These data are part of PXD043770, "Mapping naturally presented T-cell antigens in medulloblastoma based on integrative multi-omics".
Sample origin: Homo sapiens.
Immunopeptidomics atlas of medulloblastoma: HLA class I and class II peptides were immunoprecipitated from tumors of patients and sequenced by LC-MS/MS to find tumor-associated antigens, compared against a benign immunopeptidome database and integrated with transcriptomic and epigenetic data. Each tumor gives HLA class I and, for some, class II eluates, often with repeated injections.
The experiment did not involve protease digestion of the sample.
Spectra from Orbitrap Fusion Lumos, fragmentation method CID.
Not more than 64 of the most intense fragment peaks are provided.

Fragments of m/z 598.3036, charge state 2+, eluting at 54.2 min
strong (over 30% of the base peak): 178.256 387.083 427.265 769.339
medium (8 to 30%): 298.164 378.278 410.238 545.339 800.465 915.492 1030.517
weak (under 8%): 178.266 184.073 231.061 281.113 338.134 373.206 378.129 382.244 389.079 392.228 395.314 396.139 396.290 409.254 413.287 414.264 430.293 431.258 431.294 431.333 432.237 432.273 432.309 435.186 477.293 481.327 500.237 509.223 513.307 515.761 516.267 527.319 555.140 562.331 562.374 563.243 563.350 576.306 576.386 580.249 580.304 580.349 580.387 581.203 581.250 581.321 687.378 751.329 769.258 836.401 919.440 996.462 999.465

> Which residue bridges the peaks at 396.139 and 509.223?
The step is 113.084; leucine or isoleucine (L/I) has residue mass 113.084 and matches it.

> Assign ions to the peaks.
769.339 -> y6, 427.265 -> b4, 410.238 -> b4-NH3, 800.465 -> b7, 1030.517 -> b9, 915.492 -> b8, 396.139 -> y3, 409.254 -> b4-H2O, 996.462 -> y8, 687.378 -> b6, 509.223 -> y4, 281.113 -> y2, 751.329 -> y6-H2O, 515.761 -> b9++, 378.129 -> y3-H2O

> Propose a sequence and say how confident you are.
AKVQPYLDDF - 0.99

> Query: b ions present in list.
b4, b6, b7, b8 and b9.